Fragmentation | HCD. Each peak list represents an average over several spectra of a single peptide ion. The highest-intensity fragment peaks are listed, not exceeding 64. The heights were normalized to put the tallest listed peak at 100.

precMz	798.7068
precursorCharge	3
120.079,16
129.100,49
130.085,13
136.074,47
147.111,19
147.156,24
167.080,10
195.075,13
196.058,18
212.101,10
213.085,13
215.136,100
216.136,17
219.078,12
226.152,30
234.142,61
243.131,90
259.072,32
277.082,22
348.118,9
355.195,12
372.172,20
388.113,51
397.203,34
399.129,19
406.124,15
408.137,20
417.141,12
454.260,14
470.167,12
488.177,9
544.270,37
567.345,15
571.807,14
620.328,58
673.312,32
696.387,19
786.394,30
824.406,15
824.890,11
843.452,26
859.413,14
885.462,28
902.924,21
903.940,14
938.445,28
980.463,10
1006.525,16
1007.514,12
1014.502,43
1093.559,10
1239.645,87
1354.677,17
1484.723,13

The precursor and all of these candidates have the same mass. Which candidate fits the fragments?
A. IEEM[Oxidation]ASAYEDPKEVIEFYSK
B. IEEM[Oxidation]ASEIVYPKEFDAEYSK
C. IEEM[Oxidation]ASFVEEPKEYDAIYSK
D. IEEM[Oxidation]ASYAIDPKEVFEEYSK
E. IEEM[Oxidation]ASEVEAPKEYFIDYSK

Answer: A
Matches (b and y ions) = 17 for A, 8 for B, 8 for C, 8 for D and 8 for E.

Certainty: secure
Annotated peaks: immonium F at 120.079; y1-H2O+ at 129.100; y1-NH3+ at 130.085; immonium Y at 136.074; y1+ at 147.111; internal DP at 213.085; a2+ at 215.136; y2-H2O+ at 216.136; internal M[Oxidation]A at 219.078; internal PK at 226.152; y2+ at 234.142; b2+ at 243.131; internal EM[Oxidation]-H2O at 259.072; internal EM[Oxidation] at 277.082; internal EM[Oxidation]A at 348.118; internal PKE at 355.195; b3+ at 372.172; internal EEM[Oxidation]-H2O at 388.113; y3+ at 397.203; internal EEM[Oxidation] at 406.124; internal YED at 408.137; internal PKEV at 454.260; y4+ at 544.270; internal PKEVI at 567.345; y9++ at 571.807; y10++ at 620.328; y5+ at 673.312; internal PKEVIE at 696.387; y6+ at 786.394; y14++ at 859.413; y7+ at 885.462; y15++ at 902.924; y16++ at 938.445; y8+ at 1014.502; y10+ at 1239.645; y11+ at 1354.677